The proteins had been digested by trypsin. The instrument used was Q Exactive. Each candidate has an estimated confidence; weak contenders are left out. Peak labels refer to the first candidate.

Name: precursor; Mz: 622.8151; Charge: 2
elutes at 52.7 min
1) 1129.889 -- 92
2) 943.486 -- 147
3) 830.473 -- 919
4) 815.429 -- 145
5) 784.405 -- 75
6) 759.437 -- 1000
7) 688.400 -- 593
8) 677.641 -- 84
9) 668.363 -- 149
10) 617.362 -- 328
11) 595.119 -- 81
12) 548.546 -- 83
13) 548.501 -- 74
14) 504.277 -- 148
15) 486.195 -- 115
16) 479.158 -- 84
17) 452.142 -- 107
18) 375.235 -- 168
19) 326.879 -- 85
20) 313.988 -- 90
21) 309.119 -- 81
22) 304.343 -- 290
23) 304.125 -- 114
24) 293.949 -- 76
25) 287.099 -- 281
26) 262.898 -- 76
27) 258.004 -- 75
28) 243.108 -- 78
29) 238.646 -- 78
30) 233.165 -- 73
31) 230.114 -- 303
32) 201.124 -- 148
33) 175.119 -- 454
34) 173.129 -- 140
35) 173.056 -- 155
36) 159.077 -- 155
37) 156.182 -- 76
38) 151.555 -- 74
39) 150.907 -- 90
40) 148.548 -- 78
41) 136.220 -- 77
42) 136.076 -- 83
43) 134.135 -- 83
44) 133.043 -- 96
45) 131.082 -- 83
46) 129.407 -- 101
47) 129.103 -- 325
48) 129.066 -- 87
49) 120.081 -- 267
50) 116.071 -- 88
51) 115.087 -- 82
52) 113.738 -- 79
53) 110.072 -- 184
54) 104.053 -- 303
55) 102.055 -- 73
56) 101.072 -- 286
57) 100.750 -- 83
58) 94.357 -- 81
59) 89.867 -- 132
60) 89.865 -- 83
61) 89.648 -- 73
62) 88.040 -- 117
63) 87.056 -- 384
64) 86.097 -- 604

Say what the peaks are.
175.119 y1+ +R
375.235 y3+ +SL
504.277 y4+ +E
617.362 y5+ +I
688.400 y6+ +A
759.437 y7+ +A
830.473 y8+ +A
173.056 b2+ +DG
287.099 b3+ +N
486.195 b5+ +QA
88.040 a1+
173.129 int SL-CO
201.124 int SL
243.108 int NQ
86.097 Imm-L/I
87.056 Imm-N
101.072 Imm-Q
102.055 Imm-E

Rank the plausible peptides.
DGNQAAAIESLR
ID confidence: secure, 99%
Alternative assignments: none close

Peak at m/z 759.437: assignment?
The annotation at m/z 759.437 is y7+, which stands for the last 7 residues (AAIESLR), charge 1+.

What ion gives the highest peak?
Identity of m/z 759.437: y7+ - the last 7 residues (AAIESLR), charge 1+.